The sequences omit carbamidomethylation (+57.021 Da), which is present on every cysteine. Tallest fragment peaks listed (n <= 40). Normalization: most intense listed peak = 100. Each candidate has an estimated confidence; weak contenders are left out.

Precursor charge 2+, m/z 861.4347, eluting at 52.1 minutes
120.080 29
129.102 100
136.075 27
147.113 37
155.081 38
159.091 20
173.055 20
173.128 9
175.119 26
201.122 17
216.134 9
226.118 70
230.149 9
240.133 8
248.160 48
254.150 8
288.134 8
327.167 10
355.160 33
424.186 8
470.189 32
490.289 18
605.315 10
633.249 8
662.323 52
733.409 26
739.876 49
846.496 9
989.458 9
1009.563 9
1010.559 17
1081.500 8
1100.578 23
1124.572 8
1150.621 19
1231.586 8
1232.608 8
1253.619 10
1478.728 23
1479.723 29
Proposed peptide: (+43.01)-SLPGAEDYIKDLETK
Match confidence: high, 99%
Modified residues: carbamylation on the N-terminus
Calculated mass: 1720.8519 Da
Precursor error: +1.7 ppm
Bond coverage: 10 of 14
Protein: Cartilage-associated protein (CRTAP, O75718)
Observed mass: 1720.855 Da
Order not shown by the fragments: S1-L2, P3-A5, L12-E13
Fragment annotation:
y1-H2O 129.102
b2-H2O 226.118
y13^2 739.876
y2 248.160
int PG 155.081
y1 147.113
int PGAE 355.160
int PGAED 470.189
y13 isotope 1479.723
imm Y 136.075
y6 733.409
y13 1478.728
y4 490.289
y5 605.315
y10 1253.619
y8 1009.563
y2-H2O 230.149
y7 846.496
b9 989.458
a2 216.134
int PGAEDY 633.249
y9 1124.572

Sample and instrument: The sample is from Homo sapiens. Sample conditions: material: lung tissue; clinical group: lung squamous cell carcinoma tumor; method: label-free LC-MS/MS, Q Exactive, basic reversed-phase fractionation; fraction: bRPLC fraction 12. The digestion used trypsin. For these spectra the fragmentation method was HCD.